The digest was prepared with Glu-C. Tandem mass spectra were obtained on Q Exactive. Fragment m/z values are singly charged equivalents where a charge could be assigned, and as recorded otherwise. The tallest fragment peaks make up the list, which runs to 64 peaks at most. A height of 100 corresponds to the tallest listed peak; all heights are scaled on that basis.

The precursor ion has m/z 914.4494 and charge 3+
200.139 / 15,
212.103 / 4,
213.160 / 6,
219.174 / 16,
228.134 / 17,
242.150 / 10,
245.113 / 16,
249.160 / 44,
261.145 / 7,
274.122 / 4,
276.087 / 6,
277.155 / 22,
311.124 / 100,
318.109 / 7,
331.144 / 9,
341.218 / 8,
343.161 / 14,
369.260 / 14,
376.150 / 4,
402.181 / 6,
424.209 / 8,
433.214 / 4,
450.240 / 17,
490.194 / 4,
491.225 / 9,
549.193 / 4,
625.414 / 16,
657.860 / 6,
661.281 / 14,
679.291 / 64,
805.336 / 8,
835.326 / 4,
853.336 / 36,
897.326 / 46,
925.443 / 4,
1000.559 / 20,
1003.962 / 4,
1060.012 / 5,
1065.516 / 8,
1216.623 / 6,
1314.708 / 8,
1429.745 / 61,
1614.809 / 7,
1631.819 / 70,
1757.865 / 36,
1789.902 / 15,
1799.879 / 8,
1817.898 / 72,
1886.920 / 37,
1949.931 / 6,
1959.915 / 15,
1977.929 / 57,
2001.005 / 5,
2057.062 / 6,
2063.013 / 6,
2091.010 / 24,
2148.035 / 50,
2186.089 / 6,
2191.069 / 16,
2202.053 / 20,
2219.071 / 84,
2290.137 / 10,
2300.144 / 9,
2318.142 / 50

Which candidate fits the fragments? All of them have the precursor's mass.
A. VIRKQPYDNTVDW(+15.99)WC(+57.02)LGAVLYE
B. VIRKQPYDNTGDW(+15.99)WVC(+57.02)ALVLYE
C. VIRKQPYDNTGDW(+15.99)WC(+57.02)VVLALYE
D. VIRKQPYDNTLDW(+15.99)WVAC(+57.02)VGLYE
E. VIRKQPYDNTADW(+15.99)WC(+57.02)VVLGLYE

A - VIRKQPYDNTVDW(+15.99)WC(+57.02)LGAVLYE.

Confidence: fairly confident
Matched peaks: b2 213.160; GAV internal 228.134; LGA internal 242.150; LY-CO internal 249.160; C(+57.02)L internal 274.122; LY internal 277.155; y2 311.124; DW(+15.99) internal 318.109; C(+57.02)LG internal 331.144; LGAV internal 341.218; b3 369.260; PYD internal 376.150; C(+57.02)LGA internal 402.181; y3 424.209; PYDN internal 490.194; W(+15.99)WC(+57.02) internal 549.193; b5 625.414; b11++ 657.860; b8 1000.559; b17-H2O++ 1065.516; b11 1314.708; b12 1429.745; b13 1631.819; a14 1789.902; b14-H2O 1799.879; b14 1817.898; a15 1949.931; b15-H2O 1959.915; b15 1977.929; a16 2063.013; b16 2091.010; b17 2148.035; a18 2191.069; b18-NH3 2202.053; b18 2219.071; a19 2290.137; b19-H2O 2300.144; b19 2318.142